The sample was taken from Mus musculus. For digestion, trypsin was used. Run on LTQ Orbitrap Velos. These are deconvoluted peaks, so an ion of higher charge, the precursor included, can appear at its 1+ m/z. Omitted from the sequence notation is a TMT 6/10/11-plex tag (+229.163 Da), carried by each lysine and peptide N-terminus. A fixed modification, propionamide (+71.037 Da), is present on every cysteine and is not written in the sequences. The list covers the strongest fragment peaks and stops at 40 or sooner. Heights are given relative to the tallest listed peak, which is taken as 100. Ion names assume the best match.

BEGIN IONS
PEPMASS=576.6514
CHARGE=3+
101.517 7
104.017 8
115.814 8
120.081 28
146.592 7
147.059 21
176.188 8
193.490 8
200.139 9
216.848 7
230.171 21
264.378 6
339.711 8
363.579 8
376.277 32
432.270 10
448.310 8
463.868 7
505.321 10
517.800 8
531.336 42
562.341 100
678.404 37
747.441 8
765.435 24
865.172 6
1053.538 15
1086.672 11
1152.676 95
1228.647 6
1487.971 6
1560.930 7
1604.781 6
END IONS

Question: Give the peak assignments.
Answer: 376.28 is y1, 505.32 is y2, 562.34 is y3, 432.27 is b2, 531.34 is b3, 678.40 is b4, 765.44 is b5, 1053.54 is b7, 120.08 is immonium F, 230.17 is whole tag

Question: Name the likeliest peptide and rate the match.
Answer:
- TTVFSCNLGEK: 0.99